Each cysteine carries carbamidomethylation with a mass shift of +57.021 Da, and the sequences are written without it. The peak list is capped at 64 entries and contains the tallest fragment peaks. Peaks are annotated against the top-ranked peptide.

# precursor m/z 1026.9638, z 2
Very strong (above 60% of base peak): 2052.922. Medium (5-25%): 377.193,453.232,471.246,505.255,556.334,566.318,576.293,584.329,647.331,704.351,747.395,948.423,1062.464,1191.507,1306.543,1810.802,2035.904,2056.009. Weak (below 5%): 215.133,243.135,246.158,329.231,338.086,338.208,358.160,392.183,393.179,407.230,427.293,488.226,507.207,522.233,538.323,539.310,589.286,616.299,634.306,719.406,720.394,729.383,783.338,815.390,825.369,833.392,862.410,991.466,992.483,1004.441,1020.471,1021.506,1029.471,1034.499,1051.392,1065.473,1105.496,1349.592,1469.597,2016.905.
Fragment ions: {"b2+": 243.135, "y2+": 246.158, "b3-H2O+": 338.208, "y3+": 377.193, "int DLY": 392.183, "b4-H2O+": 453.232, "b4+": 471.246, "y4-NH3+": 488.226, "y4+": 505.255, "int DLYD": 507.207, "a5+": 556.334, "b5-H2O+": 566.318, "y5+": 576.293, "b5+": 584.329, "y6+": 647.331, "y7+": 704.351, "b6-H2O+": 729.383, "b6+": 747.395, "y14-NH3++": 783.338, "y8-H2O+": 815.390, "y8+": 833.392, "b7+": 862.410, "y9+": 948.423, "b8+": 991.466, "y10+": 1062.464, "b9+": 1105.496, "y11+": 1191.507, "y12+": 1306.543, "b11+": 1349.592, "y13+": 1469.597, "y16+": 1810.802, "p+": 2052.922}
Suggested sequence: ELLDLYDENDEGAAQMAR, 99%
PTMs: none
Chemical formula: C85H133N23O34S
Calculated mass: 2051.9106 Da
Precursor mass error: +1.2 ppm
Bonds covered: 14 of 17
Measured neutral mass: 2051.913 Da
Residues whose order the peaks leave open: E1-L2, L3-D4, A17-R18

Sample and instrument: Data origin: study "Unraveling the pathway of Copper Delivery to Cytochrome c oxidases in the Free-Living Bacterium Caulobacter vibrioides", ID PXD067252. In terms of species, the sample is from Caulobacter vibrioides NA1000. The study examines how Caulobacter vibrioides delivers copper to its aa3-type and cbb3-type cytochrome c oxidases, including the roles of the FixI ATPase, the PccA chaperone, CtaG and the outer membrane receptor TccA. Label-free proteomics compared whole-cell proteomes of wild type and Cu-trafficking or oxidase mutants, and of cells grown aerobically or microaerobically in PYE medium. Sample details: strain: NA1000; material: whole cells. Digested with trypsin. The instrument was timsTOF Pro.